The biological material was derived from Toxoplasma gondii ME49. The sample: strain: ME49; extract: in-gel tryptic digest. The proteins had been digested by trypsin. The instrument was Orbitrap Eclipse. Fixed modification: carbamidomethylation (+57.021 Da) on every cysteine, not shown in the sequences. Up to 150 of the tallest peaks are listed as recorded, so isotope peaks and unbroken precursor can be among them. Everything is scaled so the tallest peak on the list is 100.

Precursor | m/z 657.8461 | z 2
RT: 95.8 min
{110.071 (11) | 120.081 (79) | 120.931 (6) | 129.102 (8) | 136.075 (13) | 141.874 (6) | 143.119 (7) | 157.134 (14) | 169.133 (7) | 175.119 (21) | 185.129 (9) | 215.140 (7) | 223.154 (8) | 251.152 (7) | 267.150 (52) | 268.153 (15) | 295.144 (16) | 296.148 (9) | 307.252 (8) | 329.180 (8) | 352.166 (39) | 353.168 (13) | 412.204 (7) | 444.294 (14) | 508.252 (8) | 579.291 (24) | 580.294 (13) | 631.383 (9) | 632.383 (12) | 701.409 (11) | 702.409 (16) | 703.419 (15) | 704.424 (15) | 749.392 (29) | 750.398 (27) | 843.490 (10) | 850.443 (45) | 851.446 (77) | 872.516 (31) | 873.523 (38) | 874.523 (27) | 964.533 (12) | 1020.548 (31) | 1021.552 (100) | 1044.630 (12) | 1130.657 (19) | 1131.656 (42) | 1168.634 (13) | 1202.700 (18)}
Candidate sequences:
#1 FFGLTGIAFADR	secure
Mods: none
Theoretical neutral mass: 1313.6768 Da
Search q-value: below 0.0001
From protein: Poly [ADP-ribose] polymerase (TGME49_270840, S8GIX6)
Location: 539-550
Organism: Toxoplasma gondii
Fragment assignments: 120.081: immonium F | 267.150: a2 | 850.443: y8 | 352.166: b3 | 1020.548: y10 | 749.392: y7 | 750.398: y7 isotope | 579.291: y5 | 175.119: y1 | 295.144: b2 | 268.153: a2 isotope | 580.294: y5 isotope | 353.168: b3 isotope | 329.180: GLTG internal | 508.252: y4